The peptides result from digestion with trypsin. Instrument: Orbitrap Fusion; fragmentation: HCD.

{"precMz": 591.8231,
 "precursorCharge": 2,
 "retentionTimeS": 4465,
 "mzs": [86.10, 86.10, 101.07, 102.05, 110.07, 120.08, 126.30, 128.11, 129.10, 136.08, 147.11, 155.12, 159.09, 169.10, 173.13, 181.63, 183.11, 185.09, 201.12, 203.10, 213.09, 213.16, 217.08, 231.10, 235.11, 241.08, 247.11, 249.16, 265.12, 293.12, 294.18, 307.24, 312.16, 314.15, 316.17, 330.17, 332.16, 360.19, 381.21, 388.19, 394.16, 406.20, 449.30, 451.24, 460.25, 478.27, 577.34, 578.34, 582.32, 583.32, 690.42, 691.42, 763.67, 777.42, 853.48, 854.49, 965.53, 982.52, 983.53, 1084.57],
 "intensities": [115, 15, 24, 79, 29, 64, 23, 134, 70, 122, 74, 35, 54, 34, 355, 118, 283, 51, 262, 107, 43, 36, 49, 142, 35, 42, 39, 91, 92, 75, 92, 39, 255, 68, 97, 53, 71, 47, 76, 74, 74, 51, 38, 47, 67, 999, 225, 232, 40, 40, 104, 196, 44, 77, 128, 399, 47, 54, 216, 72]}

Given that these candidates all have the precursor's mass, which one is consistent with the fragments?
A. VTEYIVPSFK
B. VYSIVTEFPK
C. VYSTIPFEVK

A, namely VTEYIVPSFK. Matches among the b and y ions: 10 for A, 1 for B and 1 for C.

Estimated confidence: very strong, 99%
Ion assignments:
* 86.10 = immonium L/I
* 102.05 = immonium E
* 120.08 = immonium F
* 129.10 = y1-H2O
* 136.08 = immonium Y
* 147.11 = y1
* 173.13 = a2
* 183.11 = b2-H2O
* 185.09 = int(PS)
* 201.12 = b2
* 203.10 = int(TE-CO)
* 213.09 = int(TE-H2O)
* 231.10 = int(TE)
* 235.11 = int(SF)
* 265.12 = int(EY-CO)
* 293.12 = int(EY)
* 294.18 = y2
* 312.16 = b3-H2O
* 314.15 = int(PSF-H2O)
* 330.17 = b3
* 332.16 = int(PSF)
* 381.21 = y3
* 388.19 = int(EYI-H2O)
* 394.16 = int(TEY)
* 406.20 = int(EYI)
* 460.25 = y4-H2O
* 478.27 = y4
* 577.34 = y5
* 583.32 = p-NH3^2+
* 690.42 = y6
* 853.48 = y7
* 982.52 = y8